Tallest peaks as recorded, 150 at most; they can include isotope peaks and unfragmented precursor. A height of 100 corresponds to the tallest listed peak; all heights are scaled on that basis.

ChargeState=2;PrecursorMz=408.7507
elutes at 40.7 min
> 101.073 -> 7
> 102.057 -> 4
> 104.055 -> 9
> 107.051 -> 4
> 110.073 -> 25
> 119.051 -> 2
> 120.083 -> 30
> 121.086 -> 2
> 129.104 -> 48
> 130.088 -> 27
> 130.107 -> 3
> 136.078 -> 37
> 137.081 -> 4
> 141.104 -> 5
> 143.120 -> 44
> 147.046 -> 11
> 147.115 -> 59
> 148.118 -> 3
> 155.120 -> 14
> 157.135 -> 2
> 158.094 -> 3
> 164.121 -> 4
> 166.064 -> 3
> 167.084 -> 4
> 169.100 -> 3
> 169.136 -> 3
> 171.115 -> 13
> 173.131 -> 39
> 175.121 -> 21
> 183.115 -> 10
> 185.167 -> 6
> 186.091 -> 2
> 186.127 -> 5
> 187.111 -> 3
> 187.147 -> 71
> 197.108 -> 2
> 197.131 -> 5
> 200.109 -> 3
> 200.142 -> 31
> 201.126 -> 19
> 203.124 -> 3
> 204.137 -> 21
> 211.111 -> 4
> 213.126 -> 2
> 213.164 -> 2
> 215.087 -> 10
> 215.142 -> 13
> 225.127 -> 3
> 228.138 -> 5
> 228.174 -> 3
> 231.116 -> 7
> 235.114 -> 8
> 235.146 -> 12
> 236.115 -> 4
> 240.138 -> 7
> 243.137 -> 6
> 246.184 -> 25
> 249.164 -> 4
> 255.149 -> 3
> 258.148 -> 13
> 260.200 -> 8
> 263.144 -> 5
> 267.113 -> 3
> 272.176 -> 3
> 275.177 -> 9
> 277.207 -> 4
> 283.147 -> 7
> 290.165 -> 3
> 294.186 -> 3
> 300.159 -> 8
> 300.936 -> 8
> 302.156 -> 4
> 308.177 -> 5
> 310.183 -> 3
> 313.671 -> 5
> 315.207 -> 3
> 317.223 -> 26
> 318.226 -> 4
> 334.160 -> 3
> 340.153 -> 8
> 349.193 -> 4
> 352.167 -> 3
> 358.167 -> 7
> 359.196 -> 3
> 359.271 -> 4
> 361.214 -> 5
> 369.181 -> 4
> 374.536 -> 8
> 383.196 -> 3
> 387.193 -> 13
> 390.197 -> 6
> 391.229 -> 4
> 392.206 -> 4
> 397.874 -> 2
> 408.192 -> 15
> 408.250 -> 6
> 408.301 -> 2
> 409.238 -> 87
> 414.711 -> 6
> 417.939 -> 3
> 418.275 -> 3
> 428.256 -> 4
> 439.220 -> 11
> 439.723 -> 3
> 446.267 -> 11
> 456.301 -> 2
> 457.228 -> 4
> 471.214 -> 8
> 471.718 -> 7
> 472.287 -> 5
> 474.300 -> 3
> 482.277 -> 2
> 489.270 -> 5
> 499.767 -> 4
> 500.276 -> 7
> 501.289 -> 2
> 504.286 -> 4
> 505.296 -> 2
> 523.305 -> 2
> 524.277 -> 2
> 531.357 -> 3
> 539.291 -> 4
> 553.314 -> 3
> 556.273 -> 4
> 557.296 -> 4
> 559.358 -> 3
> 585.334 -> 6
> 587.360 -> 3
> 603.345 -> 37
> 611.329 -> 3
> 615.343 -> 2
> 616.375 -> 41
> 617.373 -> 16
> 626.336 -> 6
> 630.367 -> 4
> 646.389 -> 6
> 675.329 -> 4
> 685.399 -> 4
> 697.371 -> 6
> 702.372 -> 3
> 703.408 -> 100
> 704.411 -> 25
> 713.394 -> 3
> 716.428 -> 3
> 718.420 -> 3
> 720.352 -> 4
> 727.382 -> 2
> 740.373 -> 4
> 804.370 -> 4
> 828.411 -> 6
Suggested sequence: ISGLELGK - 99%
Modifications: none
Chemical formula: C36H65N9O12
Intensity explained: 36%
Bond coverage: 7 of 7
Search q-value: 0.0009
Protein's organism: Carnobacterium divergens
Order taken from the database: none
Peak identities:
703.408 → y7
147.115 → y1
129.104 → y1-H2O
616.375 → y6
173.131 → a2
130.088 → y1-NH3
317.223 → y3
704.411 → y7 M+1
204.137 → y2
201.126 → b2
617.373 → y6 M+1
258.148 → b3
387.193 → internal-SGLE
446.267 → y4
183.115 → b2-H2O
300.159 → internal-GLE
240.138 → b3-H2O
500.276 → b5
472.287 → a5
186.127 → y2-H2O
318.226 → y3 M+1
685.399 → y7-H2O
102.057 → immonium E
428.256 → y4-H2O
187.111 → y2-NH3
559.358 → y5
148.118 → y1 M+1
130.107 → y1-H2O M+1

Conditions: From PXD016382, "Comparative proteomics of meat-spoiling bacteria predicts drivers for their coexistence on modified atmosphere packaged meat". Experimental condition: material: bacterial cells; medium: meat simulation medium; time: exponential growth phase. The protease here was trypsin. Fragmentation: HCD; instrument: Q Exactive HF-X.